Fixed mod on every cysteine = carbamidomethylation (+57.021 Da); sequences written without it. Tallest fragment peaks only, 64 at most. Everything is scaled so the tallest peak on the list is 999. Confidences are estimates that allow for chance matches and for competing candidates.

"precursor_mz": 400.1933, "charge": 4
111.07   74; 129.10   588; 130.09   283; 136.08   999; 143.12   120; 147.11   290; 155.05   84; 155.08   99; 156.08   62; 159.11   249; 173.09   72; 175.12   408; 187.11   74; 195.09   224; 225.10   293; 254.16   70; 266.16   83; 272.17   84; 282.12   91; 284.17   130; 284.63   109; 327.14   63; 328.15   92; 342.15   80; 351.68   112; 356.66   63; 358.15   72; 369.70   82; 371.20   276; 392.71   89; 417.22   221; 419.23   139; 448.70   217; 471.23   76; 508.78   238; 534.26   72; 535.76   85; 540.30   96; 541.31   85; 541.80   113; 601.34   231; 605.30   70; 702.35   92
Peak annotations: 129.10 -> y1-18, 130.09 -> y1-17, 136.08 -> Imm-Y, 147.11 -> y1, 155.08 -> int(GP), 159.11 -> a2, 187.11 -> b2, 195.09 -> int(GH), 225.10 -> int(SH), 266.16 -> y2-18, 282.12 -> int(SGH), 284.17 -> y2, 351.68 -> y6^2+, 358.15 -> int(GHY), 371.20 -> y3, 448.70 -> b9^2+, 471.23 -> y13^3+, 534.26 -> y4, 605.30 -> y5, 702.35 -> y6
Leading candidate: VSGHYTHGGPAYSHK (prob. 0.99)
Modifications: none
Formula: C71H100N22O21
Matched intensity: 61%
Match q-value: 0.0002
From protein: DUF2325 domain-containing protein (MXAN_2573, Q1D981)
Location: 173-187
Order not fixed by the main ion series: V1-S2, G3-G9

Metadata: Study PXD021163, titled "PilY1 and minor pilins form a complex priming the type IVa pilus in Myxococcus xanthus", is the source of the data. The sample derives from Myxococcus xanthus DK 1622. Protease used: trypsin. MS/MS acquired on Q Exactive.